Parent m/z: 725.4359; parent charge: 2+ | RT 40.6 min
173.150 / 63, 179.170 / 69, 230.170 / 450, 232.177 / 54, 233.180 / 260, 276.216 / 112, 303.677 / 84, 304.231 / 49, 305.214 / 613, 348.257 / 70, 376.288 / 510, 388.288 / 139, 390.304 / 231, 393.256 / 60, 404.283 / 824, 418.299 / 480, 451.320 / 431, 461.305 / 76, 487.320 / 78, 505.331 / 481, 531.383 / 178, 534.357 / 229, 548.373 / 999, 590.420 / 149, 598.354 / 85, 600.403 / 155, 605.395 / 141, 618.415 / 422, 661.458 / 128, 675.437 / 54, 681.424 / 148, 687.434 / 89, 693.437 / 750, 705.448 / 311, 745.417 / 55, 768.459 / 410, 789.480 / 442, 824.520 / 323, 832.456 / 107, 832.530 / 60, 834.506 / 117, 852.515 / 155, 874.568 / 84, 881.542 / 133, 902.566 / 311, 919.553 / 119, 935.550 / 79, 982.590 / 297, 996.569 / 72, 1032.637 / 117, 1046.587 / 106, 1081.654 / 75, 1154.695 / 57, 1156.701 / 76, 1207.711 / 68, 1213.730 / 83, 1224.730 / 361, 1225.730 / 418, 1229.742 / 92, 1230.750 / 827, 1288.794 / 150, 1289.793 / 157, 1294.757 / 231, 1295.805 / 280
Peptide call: [TMTpro]-VTISFM[Oxidation]K[TMTpro]
Assignment confidence: 99%
Alternatives: none in contention
Modified residues: a TMTpro tag on the N-terminus, oxidation on M6 and a TMTpro tag on K7
Error: +1.0 ppm
Share of listed intensity explained: 48%
Cleavages seen: 6 of 6
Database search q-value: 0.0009
Source protein: Serine/threonine-protein phosphatase 5 (PPP5C, P53041)
Measured neutral mass: 1448.857 Da
Residues the ladder does not order: none
Assigned peaks:
* 451.320 = y1
* 598.354 = y2
* 745.417 = y3
* 832.456 = y4
* 1046.587 = y6
* 404.283 = b1
* 505.331 = b2
* 618.415 = b3
* 705.448 = b4
* 852.515 = b5
* 534.357 = y2-CH4SO
* 681.424 = y3-CH4SO
* 768.459 = y4-CH4SO
* 881.542 = y5-CH4SO
* 982.590 = y6-CH4SO
* 487.320 = b2-H2O
* 600.403 = b3-H2O
* 687.434 = b4-H2O
* 834.506 = b5-H2O
* 935.550 = b6-CH4SO
* 376.288 = a1
* 590.420 = a3
* 824.520 = a5
* 693.437 = prec-CH4SO^2+
* 305.214 = cleaved tag
Probably mixed in: [TMTpro]-ILSGNLPK[TMTpro], 2+, precursor 725.47. Ions: b2 531.383, y2 548.373, y3 661.458, b4 675.437, b5 789.480, b6 902.566, y6 919.553, y7 1032.637

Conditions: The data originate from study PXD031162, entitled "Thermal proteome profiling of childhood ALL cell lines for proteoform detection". Sample species: Homo sapiens. Conditions of this sample: material: cells; health: childhood B cell precursor acute lymphoblastic leukemia; extract: soluble protein after heat treatment; fraction: 56. The protein sample was treated with trypsin for digestion. MS2 spectra: HCD, acquired on Q Exactive HF.